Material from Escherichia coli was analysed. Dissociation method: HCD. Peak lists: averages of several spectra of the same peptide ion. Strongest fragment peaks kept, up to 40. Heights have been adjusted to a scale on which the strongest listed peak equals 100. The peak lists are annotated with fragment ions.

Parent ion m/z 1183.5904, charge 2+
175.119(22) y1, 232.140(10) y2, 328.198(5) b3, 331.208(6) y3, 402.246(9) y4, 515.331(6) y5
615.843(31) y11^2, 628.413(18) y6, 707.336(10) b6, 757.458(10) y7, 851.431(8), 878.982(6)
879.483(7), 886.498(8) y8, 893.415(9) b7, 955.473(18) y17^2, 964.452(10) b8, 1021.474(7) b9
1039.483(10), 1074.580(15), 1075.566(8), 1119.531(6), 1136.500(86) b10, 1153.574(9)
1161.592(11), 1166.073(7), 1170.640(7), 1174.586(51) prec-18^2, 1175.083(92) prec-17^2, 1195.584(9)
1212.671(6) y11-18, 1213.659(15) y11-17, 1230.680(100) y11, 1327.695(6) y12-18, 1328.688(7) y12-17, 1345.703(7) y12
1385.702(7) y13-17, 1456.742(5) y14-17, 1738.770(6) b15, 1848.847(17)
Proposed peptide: KAQESYWAGN(deam)STREELLAVGR (near certain)
Modified residues: deamidation on N10
Molecular formula: C102H160N30O35
Calculated monoisotopic mass: 2365.1662 Da
Bonds covered: 15 of 20
From protein: 5-methyltetrahydropteroyltriglutamate--homocysteine methyltransferase (metE, P25665)
Residues whose order the peaks leave open: K1-Q3, S5-Y6, S11-R13